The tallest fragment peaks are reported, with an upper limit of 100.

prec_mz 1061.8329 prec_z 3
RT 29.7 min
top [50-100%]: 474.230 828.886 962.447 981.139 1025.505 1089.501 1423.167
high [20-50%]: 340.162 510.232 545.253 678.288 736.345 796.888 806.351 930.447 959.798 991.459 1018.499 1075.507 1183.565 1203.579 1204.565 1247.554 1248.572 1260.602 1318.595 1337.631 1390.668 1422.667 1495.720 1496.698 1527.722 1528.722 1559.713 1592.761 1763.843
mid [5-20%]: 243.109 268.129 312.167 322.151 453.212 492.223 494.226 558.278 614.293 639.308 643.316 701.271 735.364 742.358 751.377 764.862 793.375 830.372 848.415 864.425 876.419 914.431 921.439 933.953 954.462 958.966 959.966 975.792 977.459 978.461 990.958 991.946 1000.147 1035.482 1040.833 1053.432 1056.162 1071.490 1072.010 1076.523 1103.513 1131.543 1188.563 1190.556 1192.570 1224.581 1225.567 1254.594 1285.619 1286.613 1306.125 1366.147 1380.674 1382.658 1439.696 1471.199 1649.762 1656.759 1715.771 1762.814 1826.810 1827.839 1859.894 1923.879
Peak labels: {"y10": 1089.501, "y31++ M+1": 1423.167, "y17++": 828.886, "y20++": 962.447, "y10-CH4SO": 1025.505, "y4": 474.230, "b16": 1260.602, "b15": 1203.579, "b7": 510.232, "y17-CH4SO++": 796.888, "y12": 1247.554, "y16": 1559.713, "y12-CH4SO": 1183.565, "y31-CH4SO++": 1390.668, "y20-CH4SO++": 930.447, "b5": 340.162, "y6": 678.288, "y13": 1318.595, "y31++": 1422.667, "b19 M+1": 1528.722, "y10++": 545.253, "b19": 1527.722, "y16-CH4SO": 1495.720, "y29++": 1337.631, "y7": 806.351, "y17-CH4SO": 1592.761, "y19": 1826.810, "b7-H2O": 492.223, "a5": 312.167, "b4": 243.109, "y17": 1656.759, "b6": 453.212, "int. GPP(+15.99)": 268.129, "b12": 978.461, "int. PP(+15.99)GPE": 494.226, "y32++": 1471.199, "y11": 1190.556, "y15-CH4SO": 1382.658, "y27++": 1224.581, "b5-H2O": 322.151, "y24++": 1103.513, "b24-H2O++": 959.966, "p-NH3+++": 1056.162, "y21++": 990.958, "y30++": 1366.147, "y6-CH4SO": 614.293, "b13": 1035.482, "y10-H2O": 1071.490, "y20": 1923.879, "y20-CH4SO": 1859.894}
Rank 1: GGAGPP(+15.99)GPEGGKGPAGPP(+15.99)GPP(+15.99)GAAGTP(+15.99)GLQGM(+15.99)P(+15.99)GER
How sure: likely
Measured neutral mass: 3182.477 Da

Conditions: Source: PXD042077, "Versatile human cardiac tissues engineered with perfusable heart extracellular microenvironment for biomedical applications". The sample was taken from Sus scrofa domesticus. Decellularized porcine heart extracellular matrix (HEM) hydrogel, used as a scaffold for engineered human cardiac tissues, was profiled by bottom-up proteomics. The design tests reproducibility across production batches from one donor (A#1–A#3) and across different donor hearts (A, B, C). Digestion: trypsin. Instrument and fragmentation method: Q Exactive HF, HCD.